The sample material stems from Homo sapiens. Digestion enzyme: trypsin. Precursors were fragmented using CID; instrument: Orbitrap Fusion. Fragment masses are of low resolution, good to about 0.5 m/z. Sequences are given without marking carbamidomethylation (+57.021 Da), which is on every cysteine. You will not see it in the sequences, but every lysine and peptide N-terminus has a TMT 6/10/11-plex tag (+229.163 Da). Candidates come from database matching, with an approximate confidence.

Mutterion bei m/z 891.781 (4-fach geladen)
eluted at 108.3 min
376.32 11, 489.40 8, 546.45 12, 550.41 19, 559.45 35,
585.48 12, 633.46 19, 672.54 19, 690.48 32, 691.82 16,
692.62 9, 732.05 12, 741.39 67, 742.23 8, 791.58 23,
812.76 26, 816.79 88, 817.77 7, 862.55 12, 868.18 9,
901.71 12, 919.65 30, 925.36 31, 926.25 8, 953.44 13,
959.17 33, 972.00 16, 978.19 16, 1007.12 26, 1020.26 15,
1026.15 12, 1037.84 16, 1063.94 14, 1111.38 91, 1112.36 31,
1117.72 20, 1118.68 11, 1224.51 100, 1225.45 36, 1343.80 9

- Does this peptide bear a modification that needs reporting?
  No modification to report.

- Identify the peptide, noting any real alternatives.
  STKPLLAPKPQGPAFPEPGTATGSGIK
Estimated probability: 0.99

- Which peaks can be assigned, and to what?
  376.32 (y(1)), 489.40 (y(2)), 546.45 (y(3)), 633.46 (y(4)), 690.48 (y(5)), 791.58 (y(6)), 862.55 (y(7)), 1117.72 (y(10)), 559.45 (y(10)^2+), 1343.80 (y(12)), 585.48 (b(7)^2+), 812.76 (b(9)^2+), 1037.84 (b(14)^2+), 1111.38 (b(15)^2+), 741.39 (b(15)^3+), 1224.51 (b(17)^2+), 816.79 (b(17)^3+), 868.18 (b(19)^3+), 901.71 (b(20)^3+), 959.17 (b(22)^3+), 978.19 (b(23)^3+), 1007.12 (b(24)^3+), 1026.15 (b(25)^3+), 1063.94 (b(26)^3+), 672.54 (y(12)^2+ or y(5)-H2O), 925.36 (b(11)^2+ or b(21)^3+), 1118.68 (y(10) iso1)

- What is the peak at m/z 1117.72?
  The identity of the m/z 1117.72 peak is y(10): the last 10 residues (PGTATGSGIK), charge 1+.

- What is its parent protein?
  Docking protein 1 (DOK1, Q99704), residues 416 to 442.

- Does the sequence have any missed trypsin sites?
  It has none.